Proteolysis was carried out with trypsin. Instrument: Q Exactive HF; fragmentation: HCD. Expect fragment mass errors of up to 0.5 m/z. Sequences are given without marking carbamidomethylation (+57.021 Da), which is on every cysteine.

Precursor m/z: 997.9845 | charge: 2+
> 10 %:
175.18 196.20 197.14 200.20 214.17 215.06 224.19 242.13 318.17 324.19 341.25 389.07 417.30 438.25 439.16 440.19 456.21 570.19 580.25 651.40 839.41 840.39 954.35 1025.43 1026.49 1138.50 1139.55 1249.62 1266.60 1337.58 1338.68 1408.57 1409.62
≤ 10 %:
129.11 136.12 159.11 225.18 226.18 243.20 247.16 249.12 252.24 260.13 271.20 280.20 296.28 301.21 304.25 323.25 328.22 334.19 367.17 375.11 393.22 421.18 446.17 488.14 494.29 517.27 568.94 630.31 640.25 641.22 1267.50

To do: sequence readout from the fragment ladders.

Precursor record: m/z 997.9845 | charge 2+ | neutral mass 1993.954 Da.

With water plus a proton (19.018) as the starting point, the y ladder from the C-terminus reads:
y1 175.18: +156.16 = R
y2 304.25: +129.07 = E
y3 417.30: +113.05 = L/I
y4 580.25: +162.95 = Y
y5 651.40: +71.15 = A
y7 839.41: +188.01 = maybe G + M, or S + T; order not shown
y8 954.35: +114.94 = D
y9 1025.43: +71.08 = A
y10 1138.50: +113.07 = L/I
y11 1266.60: +128.10 = K/Q
y12 1337.58: +70.98 = A
y13 1408.57: +70.99 = A
How far from the last y ion to MH+? 586.39 = an unassigned stretch

b ladder, starting at 1.007 for a proton, read from the N-terminus:
b2 242.13: +241.12 = maybe K/Q + L/I; order not shown
b3 341.25: +99.12 = V
b4 456.21: +114.96 = D

b 456.21 plus y 1408.57 differs from the neutral mass plus two protons by 131.19 = M

Partial sequence: (241.12 Da)VDMAA(K/Q)LAD(188.01 Da)AYLER. L is written for L/I.

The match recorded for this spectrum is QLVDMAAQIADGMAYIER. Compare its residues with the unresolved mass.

QL weighs 241.143, for the gap of 241.12.
GM weighs 188.062, for the gap of 188.01.
The whole peptide comes to 1993.960 Da, against 1993.954 measured.

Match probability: 99%
Fragment matches:
136.12: imm(Y)
175.18: y_1
214.17: a_2
224.19: b_2-18
242.13: b_2
304.25: y_2
323.25: b_3-18
324.19: b_3-17
341.25: b_3
417.30: y_3
438.25: b_4-18
439.16: b_4-17
440.19: b_4-17 13C
456.21: b_4
570.19: b_5-17
580.25: y_4
630.31: a_6
640.25: b_6-18
651.40: y_5
839.41: y_7
840.39: y_7 13C
954.35: y_8
1025.43: y_9
1026.49: y_9 13C
1138.50: y_10
1249.62: y_11-17
1266.60: y_11
1267.50: y_11 13C
1337.58: y_12
1338.68: y_12 13C
1408.57: y_13
1409.62: y_13 13C